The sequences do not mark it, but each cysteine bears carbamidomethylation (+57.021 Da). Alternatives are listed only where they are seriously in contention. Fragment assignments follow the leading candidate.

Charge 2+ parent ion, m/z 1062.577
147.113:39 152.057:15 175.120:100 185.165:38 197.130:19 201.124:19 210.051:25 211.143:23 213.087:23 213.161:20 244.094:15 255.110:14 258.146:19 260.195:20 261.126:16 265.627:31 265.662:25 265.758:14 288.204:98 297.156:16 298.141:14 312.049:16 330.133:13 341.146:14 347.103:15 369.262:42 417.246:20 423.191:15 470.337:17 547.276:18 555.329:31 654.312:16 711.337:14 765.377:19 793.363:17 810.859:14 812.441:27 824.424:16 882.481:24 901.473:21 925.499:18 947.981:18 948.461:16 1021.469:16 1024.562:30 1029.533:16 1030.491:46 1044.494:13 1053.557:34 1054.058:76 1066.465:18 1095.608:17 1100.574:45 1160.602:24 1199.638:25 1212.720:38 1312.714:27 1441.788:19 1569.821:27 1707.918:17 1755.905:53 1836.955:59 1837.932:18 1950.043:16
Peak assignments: 175.120 y1 +R, 288.204 y2 +I, 417.246 y3 +E, 901.473 y7, 1029.533 y8 +Q, 1100.574 y9 +A, 1199.638 y10 +V, 1312.714 y11 +I, 1441.788 y12 +E, 1569.821 y13 +Q, 1755.905 y15 +GE, 213.161 b2 +VI, 369.262 b3 +R, 555.329 b5 +GE, 812.441 b7 +QE, 925.499 b8 +I, 1024.562 b9 +V, 1095.608 b10 +A, 1707.918 b15, 1836.955 b16 +E, 1950.043 b17 +I, 947.981 y16-NH3^2, 185.165 a2, 1053.557 precursor-H2O^2, 1054.058 precursor-NH3^2, 244.094 int. NE
Proposed peptide: VIRGEQEIVAQLQNEEIR
Conf.: near certain, 99%
Not ruled out: -
Observed mass: 2123.139 Da

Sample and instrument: Species listed for the study: Caenorhabditis elegans and Homo sapiens. The peptides result from digestion with trypsin. Run on Q Exactive HF, fragmented with HCD.